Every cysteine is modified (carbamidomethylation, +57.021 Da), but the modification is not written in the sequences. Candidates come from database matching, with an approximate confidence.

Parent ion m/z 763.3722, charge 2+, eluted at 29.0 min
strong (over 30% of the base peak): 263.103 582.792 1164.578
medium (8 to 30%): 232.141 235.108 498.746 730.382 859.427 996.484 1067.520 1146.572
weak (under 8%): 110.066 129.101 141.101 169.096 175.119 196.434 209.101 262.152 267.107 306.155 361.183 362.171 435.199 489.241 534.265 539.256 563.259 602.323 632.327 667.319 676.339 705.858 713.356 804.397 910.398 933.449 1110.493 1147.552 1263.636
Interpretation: N[+0.9840]FVPAHEQIQEGR (very high)
PTMs: deamidation on N1
Chemical formula: C66H100N20O22
Explained intensity: 94%
Backbone bonds with an ion: 12 of 12
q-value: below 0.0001
Protein's organism: Sordaria macrospora
Neutral mass: 1524.730 Da
Stretches of unproven order: none
Peaks accounted for: {"int. PA-CO": 141.10, "int. PA": 169.10, "y1": 175.12, "int. AH": 209.10, "y2": 232.14, "a2": 235.11, "b2": 263.10, "int. HE": 267.11, "int. PAH": 306.16, "y3": 361.18, "b3": 362.17, "int. PAHE": 435.20, "y4": 489.24, "y8++": 498.75, "y9++": 534.27, "int. PAHEQ": 563.26, "y10++": 582.79, "y5": 602.32, "y11++": 632.33, "b6": 667.32, "int. PAHEQI": 676.34, "y12++": 705.86, "y6-NH3": 713.36, "y6": 730.38, "y7": 859.43, "y8": 996.48, "y9": 1067.52, "y10-H2O": 1146.57, "b10-H2O": 1147.55, "y10": 1164.58, "y11": 1263.64}

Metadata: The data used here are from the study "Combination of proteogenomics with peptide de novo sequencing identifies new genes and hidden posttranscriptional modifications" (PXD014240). The biological material was derived from Sordaria macrospora. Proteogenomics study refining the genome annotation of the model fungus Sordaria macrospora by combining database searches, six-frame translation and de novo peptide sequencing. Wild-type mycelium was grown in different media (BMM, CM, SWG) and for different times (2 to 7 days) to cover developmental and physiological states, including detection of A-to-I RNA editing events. Experimental condition: strain: R19027 (wild type); genotype: wild type; genome: PRJNA391581; material: mycelium; time: 7 days; medium: BMM liquid medium; method: trypsin digestion, pH 8. Digestion enzyme: trypsin.